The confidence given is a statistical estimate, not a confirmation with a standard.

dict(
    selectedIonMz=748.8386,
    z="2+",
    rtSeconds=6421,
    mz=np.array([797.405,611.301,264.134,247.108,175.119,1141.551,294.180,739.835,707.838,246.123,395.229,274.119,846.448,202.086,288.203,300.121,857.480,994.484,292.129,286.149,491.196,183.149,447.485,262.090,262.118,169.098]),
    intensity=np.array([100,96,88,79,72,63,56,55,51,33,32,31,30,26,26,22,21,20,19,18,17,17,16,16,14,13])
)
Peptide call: QYFNM[Oxidation]SVSETFK
Match confidence: 0.90
Other possibilities: none
PTMs: oxidation on M5 | Theoretical neutral mass: 1495.6653 Da | Bond coverage: 5 of 11 | Source protein: Gluconate permease (gnuT, Q9ZIJ1) | Species: Pseudomonas aeruginosa | Order not fixed by the main ion series: Q1-Y2, F3-M5, S6-V7, S8-E9, F11-K12
Annotation: 262.12 int. FN; 264.13 a2+; 274.12 b2-H2O+; 292.13 b2+; 294.18 y2+; 395.23 y3+; 611.30 y5+; 739.84 precursor-H2O++; 797.41 y7+; 994.48 y9-CH4SO+; 1141.55 y10-CH4SO+

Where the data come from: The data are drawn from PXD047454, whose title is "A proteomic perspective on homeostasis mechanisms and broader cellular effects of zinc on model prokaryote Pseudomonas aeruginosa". The biological source of the sample is Pseudomonas aeruginosa PAO1. The sample: material: cells; medium: M9 minimal medium; time: 16 h (mid-log phase). Digestion of the proteins employed trypsin. Instrument used: Q Exactive.